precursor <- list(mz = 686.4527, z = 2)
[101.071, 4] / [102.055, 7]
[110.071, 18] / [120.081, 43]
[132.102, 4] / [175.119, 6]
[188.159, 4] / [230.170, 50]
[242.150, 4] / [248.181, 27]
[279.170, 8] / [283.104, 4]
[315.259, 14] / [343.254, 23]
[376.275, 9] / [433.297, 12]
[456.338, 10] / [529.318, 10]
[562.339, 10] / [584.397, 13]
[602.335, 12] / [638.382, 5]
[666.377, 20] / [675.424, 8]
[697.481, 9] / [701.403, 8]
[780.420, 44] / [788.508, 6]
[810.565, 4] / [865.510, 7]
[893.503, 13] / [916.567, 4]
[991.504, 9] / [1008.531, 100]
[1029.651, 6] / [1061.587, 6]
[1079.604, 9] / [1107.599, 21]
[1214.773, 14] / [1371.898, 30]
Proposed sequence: (tmt)-IIQLIEGK(tmt) (prob. 0.99)
Modifications: a TMT 6/10/11-plex tag on the N-terminus and a TMT 6/10/11-plex tag on K8; Molecular formula: C58[13C]8H116N12[15N]2O16; Explained intensity: 36%; From protein: 3'(2'),5'-bisphosphate nucleotidase 1 (BPNT1, O95861); Taxon: Homo sapiens; Observed mass: 1370.891 Da; Residues whose order the peaks leave open: none
Labelled peaks: [(101.071, "immonium Q"), (102.055, "immonium E"), (230.170, "tag ion"), (315.259, "a1"), (343.254, "b1"), (376.275, "y1"), (433.297, "y2"), (456.338, "b2"), (562.339, "y3"), (584.397, "b3"), (675.424, "y4"), (697.481, "b4"), (788.508, "y5"), (810.565, "b5"), (916.567, "y6"), (1029.651, "y7"), (1371.898, "parent")]

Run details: organism=Homo sapiens. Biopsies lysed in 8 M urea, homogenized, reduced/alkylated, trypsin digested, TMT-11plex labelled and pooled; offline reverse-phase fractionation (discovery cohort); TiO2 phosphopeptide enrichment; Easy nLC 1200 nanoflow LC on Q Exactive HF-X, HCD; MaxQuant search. The sample: material: esophageal biopsy; multiplexed: Barrett's esophagus, paired adjacent normal and non-Barrett's control biopsies. The digest was prepared with trypsin. Mass spectrometer used: Q Exactive HF-X. These are deconvoluted peaks, so an ion of higher charge, the precursor included, can appear at its 1+ m/z.